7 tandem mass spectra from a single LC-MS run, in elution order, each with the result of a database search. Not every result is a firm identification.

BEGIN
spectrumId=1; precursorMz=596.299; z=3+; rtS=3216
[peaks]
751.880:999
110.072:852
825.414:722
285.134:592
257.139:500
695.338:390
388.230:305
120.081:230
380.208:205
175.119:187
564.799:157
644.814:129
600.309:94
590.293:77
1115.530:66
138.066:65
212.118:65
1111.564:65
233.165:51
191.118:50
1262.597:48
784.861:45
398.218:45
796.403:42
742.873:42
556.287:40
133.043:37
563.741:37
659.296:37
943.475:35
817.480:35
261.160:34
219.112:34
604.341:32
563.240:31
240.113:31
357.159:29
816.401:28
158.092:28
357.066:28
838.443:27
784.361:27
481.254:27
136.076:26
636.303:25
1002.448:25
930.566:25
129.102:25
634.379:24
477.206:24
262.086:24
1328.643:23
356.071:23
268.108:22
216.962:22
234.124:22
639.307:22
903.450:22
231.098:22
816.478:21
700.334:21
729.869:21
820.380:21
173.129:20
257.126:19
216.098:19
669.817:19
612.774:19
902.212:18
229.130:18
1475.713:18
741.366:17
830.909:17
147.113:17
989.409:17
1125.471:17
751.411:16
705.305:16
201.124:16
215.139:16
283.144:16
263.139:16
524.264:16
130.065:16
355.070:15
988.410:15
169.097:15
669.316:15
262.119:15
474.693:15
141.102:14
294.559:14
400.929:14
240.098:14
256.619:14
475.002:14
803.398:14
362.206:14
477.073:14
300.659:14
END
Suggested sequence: HFLTC[+57.0215]PAFGRPDAAAR - 0.99
Elemental formula: C79H119N25O21S | Cleavages seen: 8 of 15
Marked peaks:
175.119 → y1 +R
388.230 → y4 +AAA
600.309 → y6 +PD
300.659 → y6++
564.799 → y11++
644.814 → y12++ +C[+57.0215]
695.338 → y13++ +T
751.880 → y14++ +L
825.414 → y15++ +F
285.134 → b2 +HF
398.218 → b3 +L
659.296 → b5 +TC[+57.0215]
700.334 → b12++
158.092 → y1-NH3
229.130 → y2-NH3
796.403 → y8-NH3
943.475 → y9-NH3
1111.564 → y11-NH3
556.287 → y11-NH3++
636.303 → y12-NH3++
742.873 → y14-H2O++
816.401 → y15-H2O++
380.208 → b3-H2O
481.254 → b4-H2O
257.139 → a2
590.293 → prec-H2O+++
141.102 → int PA-CO
169.097 → int PA
191.118 → int AF-CO
215.139 → int LT
219.112 → int AF
233.165 → int FL-CO
261.160 → int FL
262.086 → int TC[+57.0215]
362.206 → int FLT
110.072 → Imm-H
120.081 → Imm-F
133.043 → Imm-C(cam)

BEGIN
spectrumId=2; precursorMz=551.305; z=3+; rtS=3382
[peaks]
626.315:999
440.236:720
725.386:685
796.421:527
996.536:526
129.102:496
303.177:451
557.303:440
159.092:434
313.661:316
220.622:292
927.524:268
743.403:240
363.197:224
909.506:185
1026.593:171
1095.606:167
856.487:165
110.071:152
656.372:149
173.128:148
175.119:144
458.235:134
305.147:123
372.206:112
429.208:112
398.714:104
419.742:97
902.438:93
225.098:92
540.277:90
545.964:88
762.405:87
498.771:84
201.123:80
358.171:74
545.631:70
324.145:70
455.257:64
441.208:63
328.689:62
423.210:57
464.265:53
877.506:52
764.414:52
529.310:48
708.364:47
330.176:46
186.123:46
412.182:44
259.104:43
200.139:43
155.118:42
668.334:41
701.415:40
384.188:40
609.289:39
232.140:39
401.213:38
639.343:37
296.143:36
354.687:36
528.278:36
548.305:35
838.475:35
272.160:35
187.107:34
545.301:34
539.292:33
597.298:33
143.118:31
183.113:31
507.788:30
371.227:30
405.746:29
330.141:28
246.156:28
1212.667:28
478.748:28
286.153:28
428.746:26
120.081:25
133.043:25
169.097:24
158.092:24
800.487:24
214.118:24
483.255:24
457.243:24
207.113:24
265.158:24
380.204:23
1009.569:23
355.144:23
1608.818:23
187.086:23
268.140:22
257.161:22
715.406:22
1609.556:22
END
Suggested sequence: KAGSNVVSLAVWHGAR - 0.99
Elemental formula: C73H118N24O20 | Cleavages seen: 14 of 15
Marked peaks:
175.119 → y1 +R
246.156 → y2 +A
303.177 → y3 +G
440.236 → y4 +H
220.622 → y4++
626.315 → y5 +W
313.661 → y5++
725.386 → y6 +V
363.197 → y6++
796.421 → y7 +A
398.714 → y7++
909.506 → y8 +L
455.257 → y8++
996.536 → y9 +S
498.771 → y9++
1095.606 → y10 +V
548.305 → y10++
762.405 → y15++
200.139 → b2 +KA
257.161 → b3 +G
458.235 → b5 +SN
557.303 → b6 +V
656.372 → b7 +V
328.689 → b7++
743.403 → b8 +S
372.206 → b8++
856.487 → b9 +L
428.746 → b9++
927.524 → b10 +A
464.265 → b10++
1026.593 → b11 +V
1212.667 → b12 +W
158.092 → y1-NH3
286.153 → y3-NH3
423.210 → y4-NH3
609.289 → y5-NH3
305.147 → y5-NH3++
708.364 → y6-NH3
183.113 → b2-NH3
120.081 → b3-H2O++
441.208 → b5-NH3
539.292 → b6-H2O
540.277 → b6-NH3
639.343 → b7-NH3
838.475 → b9-H2O
419.742 → b9-H2O++
1009.569 → b11-NH3
529.310 → a6
715.406 → a8
545.301 → prec-H2O+++
545.631 → prec-NH3+++
169.097 → int VS-H2O
173.128 → int SL-CO
186.123 → int NV-CO
187.107 → int VS
201.123 → int SL
214.118 → int NV
259.104 → int GSN
272.160 → int SLA
324.145 → int WH
330.141 → int AGSN
358.171 → int GSNV
371.227 → int VSLA
110.071 → Imm-H
159.092 → Imm-W
545.964 → prec-NH3+++ isotope

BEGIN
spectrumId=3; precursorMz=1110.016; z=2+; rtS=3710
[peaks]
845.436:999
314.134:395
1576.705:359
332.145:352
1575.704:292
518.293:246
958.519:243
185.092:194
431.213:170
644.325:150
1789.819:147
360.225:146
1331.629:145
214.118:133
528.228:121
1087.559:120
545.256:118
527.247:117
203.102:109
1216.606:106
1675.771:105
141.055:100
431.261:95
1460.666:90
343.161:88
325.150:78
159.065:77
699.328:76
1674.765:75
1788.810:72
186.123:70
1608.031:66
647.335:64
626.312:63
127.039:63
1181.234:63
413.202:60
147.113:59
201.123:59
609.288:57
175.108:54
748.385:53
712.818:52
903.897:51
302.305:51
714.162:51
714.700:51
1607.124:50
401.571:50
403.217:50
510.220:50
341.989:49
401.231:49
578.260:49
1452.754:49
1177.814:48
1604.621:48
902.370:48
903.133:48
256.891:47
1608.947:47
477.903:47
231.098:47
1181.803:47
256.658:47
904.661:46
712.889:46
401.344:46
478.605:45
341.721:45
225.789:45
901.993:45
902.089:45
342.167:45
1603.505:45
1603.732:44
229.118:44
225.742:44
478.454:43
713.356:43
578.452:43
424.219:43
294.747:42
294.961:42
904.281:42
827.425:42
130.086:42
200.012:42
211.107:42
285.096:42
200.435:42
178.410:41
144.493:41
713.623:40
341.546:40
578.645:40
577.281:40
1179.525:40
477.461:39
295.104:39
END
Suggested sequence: TTEVNVDEDEELPTESAGGVK - 0.99
Elemental formula: C91H147N23O41 | Cleavages seen: 17 of 20
Marked peaks:
147.113 → y1 +K
360.225 → y4 +GGV
431.261 → y5 +A
518.293 → y6 +S
647.335 → y7 +E
748.385 → y8 +T
845.436 → y9 +P
958.519 → y10 +L
1087.559 → y11 +E
1216.606 → y12 +E
1331.629 → y13 +D
1460.666 → y14 +E
1575.704 → y15 +D
1674.765 → y16 +V
1788.810 → y17 +N
203.102 → b2 +TT
332.145 → b3 +E
431.213 → b4 +V
545.256 → b5 +N
644.325 → b6 +V
130.086 → y1-NH3
827.425 → y9-H2O
185.092 → b2-H2O
314.134 → b3-H2O
413.202 → b4-H2O
527.247 → b5-H2O
528.228 → b5-NH3
626.312 → b6-H2O
175.108 → a2
403.217 → a4
186.123 → int VN-CO
201.123 → int EV-CO
211.107 → int EV-H2O
214.118 → int VN
229.118 → int EV
231.098 → int TE
325.150 → int EVN-H2O
343.161 → int EVN
1576.705 → y15 isotope
1675.771 → y16 isotope
1789.819 → y17 isotope

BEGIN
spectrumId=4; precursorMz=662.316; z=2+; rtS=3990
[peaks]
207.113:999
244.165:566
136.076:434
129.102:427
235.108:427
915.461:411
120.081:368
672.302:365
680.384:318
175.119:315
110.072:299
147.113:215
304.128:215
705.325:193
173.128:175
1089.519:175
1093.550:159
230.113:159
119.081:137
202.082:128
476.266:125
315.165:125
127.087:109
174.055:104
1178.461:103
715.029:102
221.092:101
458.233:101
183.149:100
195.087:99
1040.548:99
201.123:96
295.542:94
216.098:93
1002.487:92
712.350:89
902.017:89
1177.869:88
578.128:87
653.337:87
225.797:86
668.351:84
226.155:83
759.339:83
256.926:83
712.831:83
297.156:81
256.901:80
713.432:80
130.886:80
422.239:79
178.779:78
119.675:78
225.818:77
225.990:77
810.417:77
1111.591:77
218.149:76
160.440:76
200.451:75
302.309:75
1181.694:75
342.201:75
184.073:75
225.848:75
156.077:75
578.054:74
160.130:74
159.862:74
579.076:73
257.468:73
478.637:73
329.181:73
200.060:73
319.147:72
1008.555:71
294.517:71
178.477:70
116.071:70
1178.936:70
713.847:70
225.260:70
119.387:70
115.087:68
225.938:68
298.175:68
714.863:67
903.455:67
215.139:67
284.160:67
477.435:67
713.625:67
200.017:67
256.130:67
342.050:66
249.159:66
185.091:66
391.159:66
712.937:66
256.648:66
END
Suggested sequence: SFSSPLSC[+57.0215]VDPK - 0.99
Elemental formula: C57H90N14O20S | Cleavages seen: 6 of 11
Marked peaks:
147.113 → y1 +K
244.165 → y2 +P
705.325 → y6
915.461 → y8 +PL
458.233 → y8++
1002.487 → y9 +S
1089.519 → y10 +S
235.108 → b2 +SF
129.102 → y1-H2O
226.155 → y2-H2O
304.128 → b3-H2O
391.159 → b4-H2O
207.113 → a2
298.175 → int SPL
672.302 → int PLSC[+57.0215]VD
120.081 → Imm-F

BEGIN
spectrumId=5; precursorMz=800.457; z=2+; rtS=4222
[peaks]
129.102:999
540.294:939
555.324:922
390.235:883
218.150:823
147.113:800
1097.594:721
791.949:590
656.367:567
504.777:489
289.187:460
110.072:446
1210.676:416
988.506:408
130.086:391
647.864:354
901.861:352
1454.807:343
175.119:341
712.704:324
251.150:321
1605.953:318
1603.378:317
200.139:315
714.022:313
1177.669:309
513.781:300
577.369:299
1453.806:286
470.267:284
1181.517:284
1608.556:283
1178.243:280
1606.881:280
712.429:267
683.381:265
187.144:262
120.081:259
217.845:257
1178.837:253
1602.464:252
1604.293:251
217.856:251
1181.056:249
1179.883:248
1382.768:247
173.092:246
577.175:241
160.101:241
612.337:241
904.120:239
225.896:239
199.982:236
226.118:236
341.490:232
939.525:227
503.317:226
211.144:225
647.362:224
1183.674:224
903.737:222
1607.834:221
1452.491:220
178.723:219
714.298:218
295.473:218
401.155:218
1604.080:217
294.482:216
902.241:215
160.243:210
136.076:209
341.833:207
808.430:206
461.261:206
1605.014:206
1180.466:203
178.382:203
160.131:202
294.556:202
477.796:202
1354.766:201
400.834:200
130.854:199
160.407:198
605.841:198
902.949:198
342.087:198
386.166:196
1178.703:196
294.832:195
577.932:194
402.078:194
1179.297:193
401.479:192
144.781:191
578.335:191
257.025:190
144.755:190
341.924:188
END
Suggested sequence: RGEIVPSSLSAITAAK - 0.99
Elemental formula: C69H122N20O23 | Cleavages seen: 8 of 15
Marked peaks:
147.113 → y1 +K
218.150 → y2 +A
289.187 → y3 +A
390.235 → y4 +T
503.317 → y5 +I
555.324 → b5
939.525 → b9
470.267 → b9++
513.781 → b10++ +S
1097.594 → b11 +A
1210.676 → b12 +I
605.841 → b12++
656.367 → b13++ +T
1382.768 → b14 +A
1453.806 → b15 +A
129.102 → y1-H2O
130.086 → y1-NH3
200.139 → y2-H2O
808.430 → b8-H2O
461.261 → b9-H2O++
504.777 → b10-H2O++
540.294 → b11-H2O++
647.362 → b13-H2O++
1354.766 → a14
791.949 → prec-NH3++
647.864 → b13-H2O++ isotope
1454.807 → b15 isotope

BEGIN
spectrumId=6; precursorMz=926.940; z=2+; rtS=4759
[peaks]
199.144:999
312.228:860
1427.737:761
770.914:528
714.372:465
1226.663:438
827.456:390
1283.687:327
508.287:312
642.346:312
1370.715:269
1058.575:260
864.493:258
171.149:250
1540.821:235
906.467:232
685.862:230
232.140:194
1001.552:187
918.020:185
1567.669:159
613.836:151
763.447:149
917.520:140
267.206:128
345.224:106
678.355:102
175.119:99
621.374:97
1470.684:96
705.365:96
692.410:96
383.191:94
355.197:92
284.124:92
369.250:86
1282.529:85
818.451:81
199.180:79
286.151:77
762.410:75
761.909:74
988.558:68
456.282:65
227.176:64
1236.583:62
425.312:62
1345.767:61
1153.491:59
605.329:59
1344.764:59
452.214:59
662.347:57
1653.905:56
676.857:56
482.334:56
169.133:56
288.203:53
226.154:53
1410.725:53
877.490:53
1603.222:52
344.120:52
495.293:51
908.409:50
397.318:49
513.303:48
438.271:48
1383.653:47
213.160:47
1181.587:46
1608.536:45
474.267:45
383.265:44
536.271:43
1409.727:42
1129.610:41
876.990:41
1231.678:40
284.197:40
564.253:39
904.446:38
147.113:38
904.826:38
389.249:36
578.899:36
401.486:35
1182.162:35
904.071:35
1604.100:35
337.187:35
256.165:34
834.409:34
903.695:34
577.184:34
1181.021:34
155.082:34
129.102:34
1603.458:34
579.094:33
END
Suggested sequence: [+42.0106]-SGPVSFNTDPFGSEK[+114.0429]K - 0.80; or [+42.0106]-SGPVSFNTDPFGSEKK[+114.0429] - 0.10
The peaks do not settle the modification site.
Marked peaks under the best match:
147.113 → y1 +K
389.249 → y2 +K[+114.0429]
605.329 → y4 +SE
662.347 → y5 +G
906.467 → y7 +PF
1236.583 → y10 +NTD
1383.653 → y11 +F
1470.684 → y12 +S
284.124 → b3 +[+42.0106]-SGP
383.191 → b4 +V
129.102 → y1-H2O
452.214 → b5-H2O
355.197 → a4
Probable second peptide in the scan: VVIIGSGPAGHTAAIYLGR (2+), giving y1 175.119, b2 199.144, y2 232.140, b3 312.228, y3 345.224, b4 425.312, b5 482.334, y4 508.287, y5 621.374, y6 692.410, y7 763.447, y8 864.493, b11 988.558, y9 1001.552, y10 1058.575, y11 1129.610, y12 1226.663, b14 1231.678, y13 1283.687, b15 1344.764, y14 1370.715, y15 1427.737, y16 1540.821, y17 1653.905

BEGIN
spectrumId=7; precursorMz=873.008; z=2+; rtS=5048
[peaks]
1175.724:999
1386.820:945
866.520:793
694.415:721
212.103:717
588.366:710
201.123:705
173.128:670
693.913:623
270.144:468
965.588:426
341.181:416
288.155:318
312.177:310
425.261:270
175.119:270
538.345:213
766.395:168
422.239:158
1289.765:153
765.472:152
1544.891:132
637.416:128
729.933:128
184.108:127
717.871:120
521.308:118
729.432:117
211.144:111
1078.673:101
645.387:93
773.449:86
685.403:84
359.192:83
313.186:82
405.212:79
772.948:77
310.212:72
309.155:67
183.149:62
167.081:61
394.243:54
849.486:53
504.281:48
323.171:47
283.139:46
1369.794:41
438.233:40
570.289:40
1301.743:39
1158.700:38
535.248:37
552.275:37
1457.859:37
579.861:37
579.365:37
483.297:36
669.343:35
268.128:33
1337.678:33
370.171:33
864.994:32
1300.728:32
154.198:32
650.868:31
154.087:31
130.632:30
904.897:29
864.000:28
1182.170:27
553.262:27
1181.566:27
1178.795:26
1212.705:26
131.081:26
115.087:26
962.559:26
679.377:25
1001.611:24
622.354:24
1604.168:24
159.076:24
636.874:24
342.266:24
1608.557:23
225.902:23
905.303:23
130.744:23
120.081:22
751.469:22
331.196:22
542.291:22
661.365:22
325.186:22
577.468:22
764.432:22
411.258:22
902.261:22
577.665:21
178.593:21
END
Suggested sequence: TVSAPNPLVTQVLLHR - 0.99
Elemental formula: C78H133N23O22 | Cleavages seen: 14 of 15
Marked peaks:
175.119 → y1 +R
312.177 → y2 +H
425.261 → y3 +L
538.345 → y4 +L
637.416 → y5 +V
765.472 → y6 +Q
866.520 → y7 +T
965.588 → y8 +V
483.297 → y8++
1078.673 → y9 +L
1175.724 → y10 +P
588.366 → y10++
1289.765 → y11 +N
645.387 → y11++
1386.820 → y12 +P
693.913 → y12++
1457.859 → y13 +A
729.432 → y13++
1544.891 → y14 +S
772.948 → y14++
201.123 → b2 +TV
288.155 → b3 +S
359.192 → b4 +A
570.289 → b6 +PN
849.486 → y7-NH3
1158.700 → y10-NH3
579.365 → y10-H2O++
636.874 → y11-NH3++
1369.794 → y12-NH3
685.403 → y12-NH3++
764.432 → y14-NH3++
270.144 → b3-H2O
341.181 → b4-H2O
438.233 → b5-H2O
552.275 → b6-H2O
553.262 → b6-NH3
173.128 → a2
331.196 → a4
542.291 → a6
864.000 → prec-H2O++
131.081 → int SA-CO
159.076 → int SA
183.149 → int PL-CO
184.108 → int PN-CO
211.144 → int PL
212.103 → int PN
283.139 → int APN
309.155 → int PNP
310.212 → int PLV
325.186 → int NPL
370.171 → int SAPN
411.258 → int PLVT
422.239 → int PNPL
521.308 → int PNPLV
622.354 → int PNPLVT
579.861 → y10-H2O++ isotope
694.415 → y12++ isotope
729.933 → y13++ isotope
773.449 → y14++ isotope

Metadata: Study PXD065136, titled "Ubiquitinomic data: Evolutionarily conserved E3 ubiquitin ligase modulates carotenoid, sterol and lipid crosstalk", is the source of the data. Species: Phaffia rhodozyma. Sample details: strain: CBS 6938; material: cells; time: 12 h culture; extract: K-ε-GG ubiquitin remnant peptide enrichment. Protease used: trypsin. Measured on Q Exactive HF-X (HCD).